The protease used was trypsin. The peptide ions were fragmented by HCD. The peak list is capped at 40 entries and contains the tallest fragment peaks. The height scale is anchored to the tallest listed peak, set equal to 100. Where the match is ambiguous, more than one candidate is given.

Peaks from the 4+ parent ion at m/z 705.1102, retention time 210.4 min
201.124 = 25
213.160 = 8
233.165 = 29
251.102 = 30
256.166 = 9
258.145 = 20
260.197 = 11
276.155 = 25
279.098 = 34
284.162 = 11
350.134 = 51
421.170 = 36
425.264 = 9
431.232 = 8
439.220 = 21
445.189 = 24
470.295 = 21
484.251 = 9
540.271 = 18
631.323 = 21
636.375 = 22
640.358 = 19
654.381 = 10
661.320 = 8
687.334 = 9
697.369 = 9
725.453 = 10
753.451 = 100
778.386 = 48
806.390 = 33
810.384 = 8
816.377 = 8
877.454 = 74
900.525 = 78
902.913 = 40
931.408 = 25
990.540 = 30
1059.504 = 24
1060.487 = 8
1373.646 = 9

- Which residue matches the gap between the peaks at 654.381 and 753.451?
  The distance between the peaks is 99.070, which fits the residue mass of valine (V), 99.068.

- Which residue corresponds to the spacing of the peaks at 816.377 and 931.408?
  Observed 115.031, residue mass 115.027, matched to aspartate (D).

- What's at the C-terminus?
  K, lysine.

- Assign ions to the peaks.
  y(2) at 276.155, y(3) at 439.220, y(4) at 540.271, y(5) at 687.334, y(6) at 816.377, y(7) at 931.408, y(8) at 1059.504, y(11) at 1373.646, y(16)^2+ at 902.913, b(4) at 470.295, b(6) at 654.381, b(7) at 753.451, b(8) at 900.525, y(2)-H2O at 258.145, b(6)-H2O at 636.375, a(7) at 725.453, internal SL at 201.124, internal PSV at 284.162, internal PSVF at 431.232

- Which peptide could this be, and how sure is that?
    KIDIPSVFIGESSANSLKDEFTYEK	0.99

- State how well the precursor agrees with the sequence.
  Referenced to the computed m/z of 705.1103, the error is -0.1 ppm.